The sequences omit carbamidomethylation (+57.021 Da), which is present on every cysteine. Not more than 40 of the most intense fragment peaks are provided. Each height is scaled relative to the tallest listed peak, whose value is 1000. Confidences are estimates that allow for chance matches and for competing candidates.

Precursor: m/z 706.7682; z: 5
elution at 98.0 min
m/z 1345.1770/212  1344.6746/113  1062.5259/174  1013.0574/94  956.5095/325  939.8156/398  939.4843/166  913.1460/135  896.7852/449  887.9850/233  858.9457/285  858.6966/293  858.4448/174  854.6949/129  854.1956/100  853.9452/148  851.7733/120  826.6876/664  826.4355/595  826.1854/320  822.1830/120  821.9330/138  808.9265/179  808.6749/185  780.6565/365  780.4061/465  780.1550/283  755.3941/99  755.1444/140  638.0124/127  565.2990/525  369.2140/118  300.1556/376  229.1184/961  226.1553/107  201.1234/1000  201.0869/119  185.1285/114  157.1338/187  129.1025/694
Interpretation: VEALTTVKPYCNEIHAQAQLWLKRDPKASY
Posterior probability: 0.90
Alternatives: none in contention
Mods: only the fixed ones
Chemical formula: C159H249N43O46S
Calculated monoisotopic mass: 3528.8188 Da
Precursor error: -4.0 ppm
Cleavages seen: 8 of 29
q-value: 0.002
Precursor neutral mass: 3528.805 Da
Marked peaks:
mz,ion
201.1234,a2
229.1184,b2
300.1556,b3
565.2990,y5
638.0124,y16³⁺
887.9850,y15²⁺
896.7852,y22³⁺
939.4843,y23³⁺
939.8156,y23³⁺ 13C
956.5095,y16²⁺
1013.0574,y17²⁺
1344.6746,y22²⁺
1345.1770,y22²⁺ 13C

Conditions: Peptides were generated by digestion with Asp-N. The spectra come from Orbitrap Exploris 480, and fragmentation was by HCD.